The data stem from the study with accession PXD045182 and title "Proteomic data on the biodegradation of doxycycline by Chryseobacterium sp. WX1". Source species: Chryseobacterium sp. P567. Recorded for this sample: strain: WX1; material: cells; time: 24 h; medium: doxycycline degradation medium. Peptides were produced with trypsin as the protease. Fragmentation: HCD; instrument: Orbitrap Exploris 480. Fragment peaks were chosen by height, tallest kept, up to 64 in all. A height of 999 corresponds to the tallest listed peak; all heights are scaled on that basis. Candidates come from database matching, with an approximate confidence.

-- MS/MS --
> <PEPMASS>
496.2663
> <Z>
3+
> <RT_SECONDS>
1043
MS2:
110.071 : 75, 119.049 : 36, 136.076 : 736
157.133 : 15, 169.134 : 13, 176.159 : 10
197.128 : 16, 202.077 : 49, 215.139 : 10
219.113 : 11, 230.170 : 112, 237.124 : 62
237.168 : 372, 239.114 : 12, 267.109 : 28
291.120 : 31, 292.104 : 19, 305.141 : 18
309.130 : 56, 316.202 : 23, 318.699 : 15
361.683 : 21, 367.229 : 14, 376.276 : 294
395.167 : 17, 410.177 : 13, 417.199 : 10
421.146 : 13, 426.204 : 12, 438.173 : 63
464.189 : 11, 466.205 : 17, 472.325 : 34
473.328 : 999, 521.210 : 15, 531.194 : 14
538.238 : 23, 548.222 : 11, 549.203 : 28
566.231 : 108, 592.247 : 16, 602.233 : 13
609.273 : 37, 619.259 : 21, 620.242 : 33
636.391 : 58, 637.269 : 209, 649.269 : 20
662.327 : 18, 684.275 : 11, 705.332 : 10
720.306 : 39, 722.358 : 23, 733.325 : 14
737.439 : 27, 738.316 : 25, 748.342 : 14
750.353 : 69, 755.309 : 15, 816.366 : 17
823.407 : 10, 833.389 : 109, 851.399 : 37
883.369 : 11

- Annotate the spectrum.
  376.276 (y1 +K(+229.16)) | 473.328 (y2 +P) | 237.168 (y2^2) | 636.391 (y3 +Y) | 318.699 (y3^2) | 737.439 (y4 +T) | 309.130 (b3 +GNH) | 438.173 (b4 +E) | 566.231 (b6 +GA) | 637.269 (b7 +A) | 750.353 (b8 +L) | 851.399 (b9 +T) | 426.204 (b9^2) | 291.120 (b3-H2O) | 292.104 (b3-NH3) | 421.146 (b4-NH3) | 548.222 (b6-H2O) | 549.203 (b6-NH3) | 619.259 (b7-H2O) | 620.242 (b7-NH3) | 733.325 (b8-NH3) | 833.389 (b9-H2O) | 417.199 (b9-H2O^2) | 410.177 (a4) | 538.238 (a6) | 609.273 (a7) | 722.358 (a8) | 823.407 (a9) | 197.128 (internal LT-H2O) | 215.139 (internal LT) | 239.114 (internal HE-CO) | 267.109 (internal HE) | 395.167 (internal HEGA) | 110.071 (H immonium) | 136.076 (Y immonium) | 230.170 (whole tag)

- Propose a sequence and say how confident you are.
  GNHEGAALTYPK(+229.16)
Confidence: very high, 99%

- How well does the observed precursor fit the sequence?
  The calculated m/z equals 496.2666; accordingly, the error equals -0.5 ppm.

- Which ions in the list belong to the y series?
  y1, y2, y3 and y4.

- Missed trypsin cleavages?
  Count: 0.